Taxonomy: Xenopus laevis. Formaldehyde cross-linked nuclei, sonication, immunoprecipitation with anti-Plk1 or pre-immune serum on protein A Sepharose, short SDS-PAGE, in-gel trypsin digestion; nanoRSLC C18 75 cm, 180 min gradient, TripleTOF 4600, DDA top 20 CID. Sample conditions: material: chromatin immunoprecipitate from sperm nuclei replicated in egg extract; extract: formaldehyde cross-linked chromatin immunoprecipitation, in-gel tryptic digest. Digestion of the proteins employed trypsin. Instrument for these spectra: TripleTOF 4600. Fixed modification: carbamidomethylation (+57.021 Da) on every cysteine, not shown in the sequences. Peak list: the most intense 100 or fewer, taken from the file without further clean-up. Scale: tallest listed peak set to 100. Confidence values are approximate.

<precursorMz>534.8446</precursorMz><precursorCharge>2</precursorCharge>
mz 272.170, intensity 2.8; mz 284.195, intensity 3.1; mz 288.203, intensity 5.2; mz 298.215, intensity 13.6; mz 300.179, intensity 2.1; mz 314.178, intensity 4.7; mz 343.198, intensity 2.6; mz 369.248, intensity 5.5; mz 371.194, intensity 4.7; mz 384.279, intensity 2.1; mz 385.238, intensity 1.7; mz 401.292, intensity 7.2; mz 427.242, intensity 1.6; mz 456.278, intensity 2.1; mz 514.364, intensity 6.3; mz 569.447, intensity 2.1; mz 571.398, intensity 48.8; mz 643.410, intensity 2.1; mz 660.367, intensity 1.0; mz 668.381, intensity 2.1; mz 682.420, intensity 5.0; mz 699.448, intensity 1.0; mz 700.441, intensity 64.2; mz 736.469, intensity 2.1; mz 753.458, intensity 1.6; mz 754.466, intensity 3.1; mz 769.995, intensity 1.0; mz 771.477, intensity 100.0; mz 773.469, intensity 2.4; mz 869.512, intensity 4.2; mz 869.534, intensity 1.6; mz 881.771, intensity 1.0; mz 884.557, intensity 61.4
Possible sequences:
  ALLAEGIILR (0.99)
PTMs: none
Molecular formula: C49H89N13O13
Precursor error: +4.1 ppm
Backbone bonds with an ion: 7 of 9
Assigned peaks:
- 288.203: y2+
- 298.215: b3+
- 369.248: b4+
- 371.194: int LAEG
- 401.292: y3+
- 514.364: y4+
- 571.398: y5+
- 682.420: y6-H2O+
- 700.441: y6+
- 753.458: y7-H2O+
- 754.466: y7-NH3+
- 771.477: y7+
- 884.557: y8+